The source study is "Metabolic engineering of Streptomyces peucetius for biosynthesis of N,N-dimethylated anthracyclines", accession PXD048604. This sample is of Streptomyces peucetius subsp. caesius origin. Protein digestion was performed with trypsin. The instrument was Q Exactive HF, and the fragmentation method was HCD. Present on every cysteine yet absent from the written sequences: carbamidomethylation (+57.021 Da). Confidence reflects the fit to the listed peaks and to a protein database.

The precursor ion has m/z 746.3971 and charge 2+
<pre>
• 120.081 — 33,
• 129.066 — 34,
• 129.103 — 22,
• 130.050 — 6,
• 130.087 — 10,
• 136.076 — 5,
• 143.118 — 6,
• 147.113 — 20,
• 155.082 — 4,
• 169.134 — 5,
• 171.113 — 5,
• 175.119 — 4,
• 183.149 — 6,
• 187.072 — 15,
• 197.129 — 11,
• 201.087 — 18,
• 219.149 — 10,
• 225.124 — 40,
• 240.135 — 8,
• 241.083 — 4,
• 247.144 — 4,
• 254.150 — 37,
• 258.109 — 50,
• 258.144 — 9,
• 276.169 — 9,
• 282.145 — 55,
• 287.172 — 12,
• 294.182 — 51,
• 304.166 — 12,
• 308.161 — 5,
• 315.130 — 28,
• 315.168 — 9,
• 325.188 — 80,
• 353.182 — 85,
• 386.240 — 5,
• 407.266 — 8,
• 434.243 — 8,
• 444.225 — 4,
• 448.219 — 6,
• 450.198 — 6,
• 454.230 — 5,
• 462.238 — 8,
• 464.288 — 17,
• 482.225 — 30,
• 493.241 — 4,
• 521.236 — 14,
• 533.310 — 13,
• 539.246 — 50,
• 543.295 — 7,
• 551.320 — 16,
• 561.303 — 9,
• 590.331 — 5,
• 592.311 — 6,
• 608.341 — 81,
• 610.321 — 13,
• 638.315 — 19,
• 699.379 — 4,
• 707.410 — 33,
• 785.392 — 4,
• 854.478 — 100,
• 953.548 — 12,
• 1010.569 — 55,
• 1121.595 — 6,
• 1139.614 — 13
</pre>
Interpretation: [-17.0265]-QLGAEGVFVGSGIFK - 99%
Precursor mass error: +1.8 ppm; From protein: Pyridoxal 5'-phosphate synthase subunit PdxS (pdxS, A0ABY6I5F9); Location: 234-248; Species: Streptomyces peucetius; Observed mass: 1490.780 Da
Labelled peaks:
ion	m/z
immonium F	120.081
internal-GA	129.066
y1-18	129.103
y1-17	130.087
internal-LG-28	143.118
y1	147.113
internal-LG	171.113
internal-EG	187.072
a2	197.129
internal-AE	201.087
internal-VF-28	219.149
b2	225.124
internal-SGI-18	240.135
internal-VF	247.144
a3	254.150
internal-GAE	258.109
internal-SGI	258.144
y2-18	276.169
b3	282.145
y2	294.182
internal-GVF	304.166
internal-GAEG	315.130
internal-GSGI	315.168
a4	325.188
b4	353.182
y3	407.266
a5	454.230
y4	464.288
b5	482.225
b6-18	521.236
y5-18	533.310
b6	539.246
y5	551.320
y11-18^2	561.303
y6-18	590.331
y6	608.341
a7	610.321
b7	638.315
y7	707.410
y8	854.478
y9	953.548
y10	1010.569
y11-18	1121.595
y11	1139.614